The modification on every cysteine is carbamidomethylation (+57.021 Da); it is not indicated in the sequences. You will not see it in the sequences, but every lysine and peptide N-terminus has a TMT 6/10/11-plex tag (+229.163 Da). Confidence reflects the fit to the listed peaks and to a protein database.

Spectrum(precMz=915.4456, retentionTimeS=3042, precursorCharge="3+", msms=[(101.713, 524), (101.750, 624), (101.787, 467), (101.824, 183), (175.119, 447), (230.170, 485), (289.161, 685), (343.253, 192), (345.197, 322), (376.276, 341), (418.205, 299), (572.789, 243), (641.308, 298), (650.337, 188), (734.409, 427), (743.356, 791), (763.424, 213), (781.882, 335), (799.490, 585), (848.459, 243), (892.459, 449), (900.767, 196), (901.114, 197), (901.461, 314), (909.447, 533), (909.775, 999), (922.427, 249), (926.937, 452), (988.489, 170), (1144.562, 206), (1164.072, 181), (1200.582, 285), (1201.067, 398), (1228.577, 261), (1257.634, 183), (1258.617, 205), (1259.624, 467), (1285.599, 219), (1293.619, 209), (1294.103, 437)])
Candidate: DFSALESQLQDTQELLQEENR, carrying a sodium ion in place of a proton (+21.982 Da) at an undetermined site (prob. 0.40)
Neutral mass: 2743.315 Da
Peak labels: y1+ at 175.119, whole tag at 230.170, y2+ at 289.161, b1+ at 345.197, y3+ at 418.205, b4+ at 650.337, b5+ at 763.424, b6+ at 892.459, y7+ at 901.461, parent-H2O+++ at 909.447, parent-NH3+++ at 909.775, y15++ at 926.937, y20++ at 1200.582, y10+ at 1259.624

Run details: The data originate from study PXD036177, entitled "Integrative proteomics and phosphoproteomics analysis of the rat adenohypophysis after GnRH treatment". The analysed material came from Rattus norvegicus. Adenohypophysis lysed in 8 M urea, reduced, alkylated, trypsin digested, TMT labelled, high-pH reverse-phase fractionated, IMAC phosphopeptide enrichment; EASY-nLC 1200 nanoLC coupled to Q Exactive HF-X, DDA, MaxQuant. Sample conditions: material: adenohypophysis; multiplexed conditions: negative control and GnRH (gonadorelin) treated. Proteins were cut into peptides with trypsin. Precursor fragmentation: HCD.